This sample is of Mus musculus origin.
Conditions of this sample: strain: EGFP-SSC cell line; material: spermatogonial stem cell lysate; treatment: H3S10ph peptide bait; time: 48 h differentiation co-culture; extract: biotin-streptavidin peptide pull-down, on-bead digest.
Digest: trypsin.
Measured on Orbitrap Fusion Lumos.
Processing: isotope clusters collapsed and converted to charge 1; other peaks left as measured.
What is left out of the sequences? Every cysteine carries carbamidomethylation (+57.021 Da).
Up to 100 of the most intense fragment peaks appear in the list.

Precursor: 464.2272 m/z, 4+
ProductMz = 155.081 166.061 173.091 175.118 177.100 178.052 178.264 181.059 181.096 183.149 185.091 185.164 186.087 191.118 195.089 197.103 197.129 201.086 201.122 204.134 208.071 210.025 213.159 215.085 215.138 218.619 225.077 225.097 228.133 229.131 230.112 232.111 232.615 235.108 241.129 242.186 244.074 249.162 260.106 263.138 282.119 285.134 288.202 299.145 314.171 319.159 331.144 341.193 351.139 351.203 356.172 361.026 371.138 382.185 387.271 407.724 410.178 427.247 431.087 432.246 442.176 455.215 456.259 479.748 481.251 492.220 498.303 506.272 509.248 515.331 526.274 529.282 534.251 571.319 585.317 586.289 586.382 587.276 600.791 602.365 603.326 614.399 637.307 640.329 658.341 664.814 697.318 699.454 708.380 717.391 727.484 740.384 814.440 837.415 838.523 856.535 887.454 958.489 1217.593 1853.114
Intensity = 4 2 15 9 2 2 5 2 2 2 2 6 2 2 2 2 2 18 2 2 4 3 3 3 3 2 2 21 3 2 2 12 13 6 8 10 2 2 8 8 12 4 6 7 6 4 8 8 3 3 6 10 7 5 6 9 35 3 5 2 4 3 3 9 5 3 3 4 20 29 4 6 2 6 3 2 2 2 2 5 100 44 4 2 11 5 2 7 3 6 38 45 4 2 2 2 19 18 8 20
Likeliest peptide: SHGQVQCVAFHPSRPF (confidence 0.99)
Modified residues: only the fixed ones
Monoisotopic mass: 1852.8791 Da
Matched intensity: 49%
Bonds covered: 12 of 15
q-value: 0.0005
Protein: Ribosome biogenesis protein BOP1 (Bop1, P97452)
Protein positions: 564-579
Protein's organism: Mus musculus
Specificity: one end was not made by the enzyme
Ions assigned: 185.091: int. PS; 186.087: int. GQ; 195.089: int. HG; 197.103: a2; 225.097: b2; 228.133: int. QV; 232.111: int. CV-CO; 260.106: int. CV; 263.138: y2; 282.119: b3; 285.134: int. FH; 319.159: b6 2+; 331.144: int. CVA; 341.193: int. PSR; 356.172: int. AFH; 382.185: a4; 410.178: b4; 479.748: y8 2+; 481.251: a5; 492.220: b5-NH3; 506.272: y4; 509.248: b5; 529.282: y9 2+; 585.317: y5-H2O; 600.791: y10-NH3 2+; 603.326: y5; 637.307: b6; 664.814: y11-NH3 2+; 740.384: y6; 887.454: y7; 958.489: y8; 1217.593: y10